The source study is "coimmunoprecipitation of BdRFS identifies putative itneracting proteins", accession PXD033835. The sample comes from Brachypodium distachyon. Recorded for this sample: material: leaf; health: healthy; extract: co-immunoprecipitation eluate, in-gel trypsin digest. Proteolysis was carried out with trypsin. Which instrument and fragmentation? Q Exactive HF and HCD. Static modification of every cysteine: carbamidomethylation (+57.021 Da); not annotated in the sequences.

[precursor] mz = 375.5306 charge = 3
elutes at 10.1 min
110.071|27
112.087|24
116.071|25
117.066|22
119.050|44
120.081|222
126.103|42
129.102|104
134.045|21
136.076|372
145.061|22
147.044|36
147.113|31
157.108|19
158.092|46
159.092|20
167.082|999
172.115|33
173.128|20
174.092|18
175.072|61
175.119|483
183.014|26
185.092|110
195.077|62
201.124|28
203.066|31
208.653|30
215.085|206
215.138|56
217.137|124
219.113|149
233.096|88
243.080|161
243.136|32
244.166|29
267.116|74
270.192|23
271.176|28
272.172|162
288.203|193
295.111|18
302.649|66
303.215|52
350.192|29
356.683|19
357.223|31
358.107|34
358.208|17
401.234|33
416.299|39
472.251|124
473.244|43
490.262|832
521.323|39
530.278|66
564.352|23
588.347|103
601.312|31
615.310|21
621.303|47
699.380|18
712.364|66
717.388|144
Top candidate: YMIEGDLKR, high
Molecular formula: C49H81N13O15S
Monoisotopic mass: 1123.5696 Da
Precursor mass error: +0.3 ppm
Matched intensity: 25%
Bond coverage: 6 of 8
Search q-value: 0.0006
Observed mass: 1123.570 Da
Stretches of unproven order: Y1-M2, G5-D6
Ions assigned: 175.12: y1; 136.08: immonium Y; 717.39: y6; 472.25: y8-H2O++; 588.35: y5; 267.12: a2; 303.22: y2; 158.09: y1-NH3; 416.30: y3; 208.65: y3++; 350.19: y6-H2O++; 112.09: immonium R-NH3; 157.11: y1-H2O; 699.38: y6-H2O; 295.11: b2